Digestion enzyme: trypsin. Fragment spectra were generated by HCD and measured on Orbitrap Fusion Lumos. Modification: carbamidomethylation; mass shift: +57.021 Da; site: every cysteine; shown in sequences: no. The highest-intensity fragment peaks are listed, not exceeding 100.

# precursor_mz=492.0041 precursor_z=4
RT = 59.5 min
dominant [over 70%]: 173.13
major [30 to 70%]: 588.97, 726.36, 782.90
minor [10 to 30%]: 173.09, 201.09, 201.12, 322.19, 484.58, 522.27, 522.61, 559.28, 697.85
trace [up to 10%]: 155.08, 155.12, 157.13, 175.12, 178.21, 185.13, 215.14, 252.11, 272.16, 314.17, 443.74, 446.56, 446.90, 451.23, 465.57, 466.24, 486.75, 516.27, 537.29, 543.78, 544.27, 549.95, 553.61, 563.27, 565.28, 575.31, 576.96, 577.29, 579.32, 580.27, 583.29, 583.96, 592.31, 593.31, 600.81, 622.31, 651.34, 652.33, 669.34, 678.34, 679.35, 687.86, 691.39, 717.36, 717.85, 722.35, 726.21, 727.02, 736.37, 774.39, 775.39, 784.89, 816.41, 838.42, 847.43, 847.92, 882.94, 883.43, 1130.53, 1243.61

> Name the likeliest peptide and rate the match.
SLAELGGHLDRHVEEFR (99%)

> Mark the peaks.
175.12 y1+ +R, 322.19 y2+ +F, 451.23 y3+ +E, 580.27 y4+ +E, 679.35 y5+ +V, 816.41 y6+ +H, 486.75 y7++ +R, 544.27 y8++ +D, 600.81 y9++ +L, 669.34 y10++ +H, 446.56 y10+++, 697.85 y11++ +G, 465.57 y11+++, 726.36 y12++ +G, 484.58 y12+++, 782.90 y13++ +L, 522.27 y13+++, 847.43 y14++ +E, 565.28 y14+++, 882.94 y15++ +A, 588.97 y15+++, 201.12 b2+ +SL, 272.16 b3+ +A, 575.31 b11++, 717.36 y12-H2O++, 717.85 y12-NH3++, 774.39 y13-NH3++, 838.42 y14-H2O++, 173.13 a2+, 157.13 int. LA-CO, 173.09 int. AE-CO, 185.13 int. LA, 201.09 int. AE, 252.11 int. GGH, 314.17 int. LAE, 446.90 y10+++ isotope, 522.61 y13+++ isotope, 847.92 y14++ isotope, 883.43 y15++ isotope

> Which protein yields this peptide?
Apolipoprotein A-IV (APOA4, F7FQN6), residues 288 to 304 (shared; other genes: 1).

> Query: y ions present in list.
y1, y2, y3, y4, y5, y6, y7, y8, y9, y10, y11, y12, y13, y14 and y15.

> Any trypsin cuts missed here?
Missed cleavages: 1; C-terminal to R11.

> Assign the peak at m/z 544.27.
m/z 544.27 = y8++; the last 8 residues (DRHVEEFR), charge 2+.